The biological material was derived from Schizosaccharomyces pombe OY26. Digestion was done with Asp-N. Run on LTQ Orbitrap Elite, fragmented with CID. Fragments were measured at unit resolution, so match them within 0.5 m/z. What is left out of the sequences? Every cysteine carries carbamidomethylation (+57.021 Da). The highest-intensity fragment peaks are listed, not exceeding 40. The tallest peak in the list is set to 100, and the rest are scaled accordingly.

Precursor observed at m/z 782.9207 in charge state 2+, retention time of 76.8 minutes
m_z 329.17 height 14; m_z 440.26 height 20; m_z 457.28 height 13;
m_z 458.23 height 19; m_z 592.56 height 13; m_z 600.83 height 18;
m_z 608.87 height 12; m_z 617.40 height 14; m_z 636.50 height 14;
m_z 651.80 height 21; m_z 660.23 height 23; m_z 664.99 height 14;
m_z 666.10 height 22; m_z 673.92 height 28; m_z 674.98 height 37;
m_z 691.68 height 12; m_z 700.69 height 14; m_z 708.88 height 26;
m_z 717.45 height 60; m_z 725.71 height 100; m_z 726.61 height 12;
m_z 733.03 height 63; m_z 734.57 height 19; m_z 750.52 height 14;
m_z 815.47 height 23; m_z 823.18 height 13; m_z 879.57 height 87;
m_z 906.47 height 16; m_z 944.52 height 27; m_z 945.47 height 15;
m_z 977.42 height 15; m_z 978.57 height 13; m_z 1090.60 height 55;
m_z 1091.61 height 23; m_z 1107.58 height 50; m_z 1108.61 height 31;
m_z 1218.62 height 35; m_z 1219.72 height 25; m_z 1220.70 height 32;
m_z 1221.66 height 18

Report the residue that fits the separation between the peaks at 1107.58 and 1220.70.
Peak-to-peak difference 113.12; matches leucine or isoleucine (L/I), residue mass 113.08.

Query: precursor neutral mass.
1563.827 Da = 2 × (m/z − 1.00728).

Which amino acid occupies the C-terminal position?
Leucine or isoleucine, written L/I.

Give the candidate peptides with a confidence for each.
DTKLYERALQQSL, probability 99%

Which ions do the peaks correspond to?
329.17 is y3-H2O | 440.26 is b4-H2O | 457.28 is y4-H2O | 458.23 is b4 | 673.92 is b11^2+ | 674.98 is y11^2+ | 717.45 is b12^2+ | 725.71 is y12^2+ | 815.47 is y7 | 906.47 is b7 | 944.52 is y8 | 945.47 is y8 isotope | 977.42 is b8 | 1090.60 is b9 | 1091.61 is b9 isotope | 1107.58 is y9 | 1108.61 is y9 isotope | 1218.62 is b10 | 1219.72 is b10 isotope | 1220.70 is y10 | 1221.66 is y10 isotope

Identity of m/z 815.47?
What appears at m/z 815.47 is y7, namely the last 7 residues (RALQQSL), charge 1+.

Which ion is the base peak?
Identity of m/z 725.71: y12^2+ - the last 12 residues (TKLYERALQQSL), charge 2+.

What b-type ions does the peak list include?
b4, b7, b8, b9, b10, b11 and b12.